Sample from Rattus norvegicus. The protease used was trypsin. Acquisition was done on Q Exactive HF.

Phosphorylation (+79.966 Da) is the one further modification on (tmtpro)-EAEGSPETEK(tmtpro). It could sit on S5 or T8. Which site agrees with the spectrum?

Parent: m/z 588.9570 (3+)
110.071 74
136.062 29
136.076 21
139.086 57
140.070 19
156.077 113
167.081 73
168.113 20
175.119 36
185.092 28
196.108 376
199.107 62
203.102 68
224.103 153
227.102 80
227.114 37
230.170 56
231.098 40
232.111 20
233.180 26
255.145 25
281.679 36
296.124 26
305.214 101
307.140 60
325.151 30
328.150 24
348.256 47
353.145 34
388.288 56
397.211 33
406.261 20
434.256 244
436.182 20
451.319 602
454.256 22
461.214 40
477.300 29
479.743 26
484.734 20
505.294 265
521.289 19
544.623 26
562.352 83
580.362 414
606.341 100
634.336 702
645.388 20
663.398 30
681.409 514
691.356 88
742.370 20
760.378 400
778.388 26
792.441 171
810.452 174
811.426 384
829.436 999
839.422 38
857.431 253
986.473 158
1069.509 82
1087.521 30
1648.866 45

The modification resides on S5; written in full, (tmtpro)-EAEGS(ph)PETEK(tmtpro). Modification at S5 explains y5++ at 454.256, y3 at 681.409 and y4 at 810.452; modification at T8 does not.

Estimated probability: 0.99
Interpreted peaks:
mz,ion
199.11,int PE-CO
203.10,int ET-CO
227.10,int PE
231.10,int ET
281.68,y2-H2O++
305.21,whole tag
328.15,int PET
406.26,a1
434.26,b1
451.32,y1
454.26,y5++
477.30,a2
505.29,b2
562.35,y2-H2O
580.36,y2
606.34,a3
634.34,b3
663.40,y3-H2O
681.41,y3
691.36,b4
760.38,b5-H3PO4
792.44,y4-H2O
810.45,y4
857.43,b6-H3PO4
986.47,b7-H3PO4
1087.52,b8-H3PO4